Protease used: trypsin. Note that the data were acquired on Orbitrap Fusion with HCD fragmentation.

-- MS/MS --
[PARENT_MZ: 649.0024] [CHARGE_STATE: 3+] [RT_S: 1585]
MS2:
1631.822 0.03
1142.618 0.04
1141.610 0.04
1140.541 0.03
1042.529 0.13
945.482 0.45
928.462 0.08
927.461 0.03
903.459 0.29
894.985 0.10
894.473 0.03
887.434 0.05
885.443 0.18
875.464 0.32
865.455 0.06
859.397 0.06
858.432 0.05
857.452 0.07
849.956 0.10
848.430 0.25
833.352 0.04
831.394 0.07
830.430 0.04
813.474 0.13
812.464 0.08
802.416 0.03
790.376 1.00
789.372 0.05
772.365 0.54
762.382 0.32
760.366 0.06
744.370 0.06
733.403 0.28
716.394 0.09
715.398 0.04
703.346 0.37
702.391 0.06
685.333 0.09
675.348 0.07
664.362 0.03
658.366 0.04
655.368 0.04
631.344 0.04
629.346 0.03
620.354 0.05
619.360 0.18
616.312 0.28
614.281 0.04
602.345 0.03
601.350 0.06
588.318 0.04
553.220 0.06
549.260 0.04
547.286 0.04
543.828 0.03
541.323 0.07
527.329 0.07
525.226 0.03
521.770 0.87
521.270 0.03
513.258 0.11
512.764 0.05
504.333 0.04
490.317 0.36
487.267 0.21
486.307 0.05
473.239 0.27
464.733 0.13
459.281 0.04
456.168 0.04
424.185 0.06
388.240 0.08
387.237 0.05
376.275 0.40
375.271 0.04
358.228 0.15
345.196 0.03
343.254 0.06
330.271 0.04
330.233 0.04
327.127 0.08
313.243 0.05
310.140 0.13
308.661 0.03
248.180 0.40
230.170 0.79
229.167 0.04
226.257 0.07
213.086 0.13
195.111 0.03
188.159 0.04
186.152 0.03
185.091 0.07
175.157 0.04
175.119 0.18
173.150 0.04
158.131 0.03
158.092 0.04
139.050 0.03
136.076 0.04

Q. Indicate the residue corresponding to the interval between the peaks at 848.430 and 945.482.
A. Taking the difference yields 97.052, in agreement with proline (P), residue mass 97.053.

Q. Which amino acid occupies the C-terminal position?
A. K, that is, lysine.

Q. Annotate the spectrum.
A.
- y1 +K(+229.16), 376.275
- y2 +N, 490.317
- y3 +E, 619.360
- y4 +N, 733.403
- y5 +D, 848.430
- y6 +P, 945.482
- y7 +P, 1042.529
- y7^2, 521.770
- b1 +(+229.16)-Q, 358.228
- b2 +E, 487.267
- b3 +E, 616.312
- b4 +S, 703.346
- b5 +S, 790.376
- b6 +L, 903.459
- y3-H2O, 601.350
- y4-H2O, 715.398
- y6-NH3, 928.462
- y6-NH3^2, 464.733
- y7-H2O^2, 512.764
- y7-NH3^2, 513.258
- b4-H2O, 685.333
- b5-H2O, 772.365
- b6-H2O, 885.443
- a1, 330.233
- a3, 588.318
- a4, 675.348
- a5, 762.382
- a6, 875.464
- internal-PD-CO, 185.091
- internal-PP, 195.111
- internal-PD, 213.086
- internal-PPD, 310.140
- internal-PDN, 327.127
- internal-PDNE, 456.168
- internal-PPDNE, 553.220
- cleaved tag, 230.170

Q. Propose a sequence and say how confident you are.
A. (+229.16)-QEESSLPPDNENK(+229.16), probability 0.99

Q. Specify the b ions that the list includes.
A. b1, b2, b3, b4, b5 and b6.

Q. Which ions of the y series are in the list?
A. y1, y2, y3, y4, y5, y6 and y7.

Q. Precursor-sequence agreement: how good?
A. +0.6 ppm, based on a calculated m/z of 649.0020.